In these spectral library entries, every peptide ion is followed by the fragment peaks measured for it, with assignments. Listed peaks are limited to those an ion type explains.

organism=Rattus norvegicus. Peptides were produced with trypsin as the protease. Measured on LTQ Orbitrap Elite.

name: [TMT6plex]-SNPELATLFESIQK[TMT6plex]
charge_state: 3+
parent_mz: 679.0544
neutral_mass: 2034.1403
m/z	intensidad	asignación
102.055	7	imm E
120.081	42	imm F
155.081	6	internal-AT-H2O
173.092	5	internal-AT
215.139	8	internal-TL
227.103	5	internal-PE
230.170	33	cleaved tag
249.124	5	internal-FE-CO
277.118	15	internal-FE
346.139	20	internal-FES-H2O
364.149	5	internal-FES
376.276	72	y1
431.245	53	b2
487.308	22	y2-NH3
504.334	100	y2
617.418	29	y3
629.349	7	a4
657.340	97	b4
704.452	37	y4
770.426	32	b5
833.493	30	y5
841.462	37	b6
924.500	62	b7-H2O
942.509	37	b7
$$$$
Est. probability: 99%

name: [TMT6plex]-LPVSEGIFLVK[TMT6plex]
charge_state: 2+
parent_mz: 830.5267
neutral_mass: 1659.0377
m/z	intensidad	asignación
120.081	18	imm F
315.259	82	a1
343.254	100	b1
376.275	89	y1
470.226	19	internal-PVSEG
475.349	31	y2
588.436	41	y3
735.505	53	y4
1121.695	29	y8
1317.798	60	y10
$$$$
Est. probability: 99%

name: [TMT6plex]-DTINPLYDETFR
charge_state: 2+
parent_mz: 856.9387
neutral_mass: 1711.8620
m/z	intensidad	asignación
112.087	5	imm R-NH3
120.081	21	imm F
136.076	14	imm Y
158.092	14	y1-NH3
175.119	56	y1
183.149	13	internal-PL-CO
211.144	6	internal-PL
212.103	5	internal-NP
221.128	6	internal-TF-CO
230.170	77	cleaved tag
249.124	6	internal-TF
305.161	16	y2-NH3
322.188	10	y2
325.187	7	internal-INP
345.197	55	b1
346.126	6	internal-DET
406.211	6	y3-NH3
418.250	26	a2
423.235	28	y3
428.236	5	b2-H2O
446.245	61	b2
489.232	13	internal-PLYD
531.333	25	a3
541.321	5	b3-H2O
552.278	65	y4
559.330	35	b3
618.282	5	internal-PLYDE
645.377	16	a4
667.309	8	y5
673.372	100	b4
770.432	8	b5
830.369	13	y6
847.942	9	p-H2O++
883.507	25	b6
1040.504	44	y8
1154.546	22	y9
1161.603	16	b8
$$$$
Est. probability: 99%